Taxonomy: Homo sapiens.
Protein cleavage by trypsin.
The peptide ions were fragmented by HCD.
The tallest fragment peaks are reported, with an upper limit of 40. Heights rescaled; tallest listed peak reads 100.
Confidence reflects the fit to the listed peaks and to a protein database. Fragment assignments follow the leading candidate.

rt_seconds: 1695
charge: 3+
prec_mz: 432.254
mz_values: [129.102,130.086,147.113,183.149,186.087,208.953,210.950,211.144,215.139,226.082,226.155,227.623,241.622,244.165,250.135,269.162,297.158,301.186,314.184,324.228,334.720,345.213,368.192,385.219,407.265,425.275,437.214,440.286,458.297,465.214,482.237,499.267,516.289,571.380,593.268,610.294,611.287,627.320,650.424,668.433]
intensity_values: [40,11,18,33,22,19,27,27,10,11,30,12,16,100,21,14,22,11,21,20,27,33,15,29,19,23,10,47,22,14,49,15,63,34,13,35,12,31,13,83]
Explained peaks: 147.113 = y1 +K | 244.165 = y2 +P | 345.213 = y3 +T | 458.297 = y4 +L | 571.380 = y5 +L | 668.433 = y6 +P | 334.720 = y6^2 | 314.184 = b3 +KAN | 385.219 = b4 +A | 250.135 = b5^2 +N | 627.320 = b6 +Q | 129.102 = y1-H2O | 130.086 = y1-NH3 | 226.155 = y2-H2O | 440.286 = y4-H2O | 650.424 = y6-H2O | 297.158 = b3-NH3 | 368.192 = b4-NH3 | 482.237 = b5-NH3 | 241.622 = b5-NH3^2 | 610.294 = b6-NH3 | 183.149 = internal PL-CO | 186.087 = internal AN | 211.144 = internal PL | 215.139 = internal LT | 324.228 = internal PLL | 425.275 = internal PLLT
Candidate peptides:
#1 KANANQPLLTPK | 99%
Modifications: none
Elemental formula: C57H99N17O17
Explained intensity: 78%
Backbone bonds with an ion: 9 of 11
Precursor neutral mass: 1293.740 Da
Order not fixed by the main ion series: K1-N3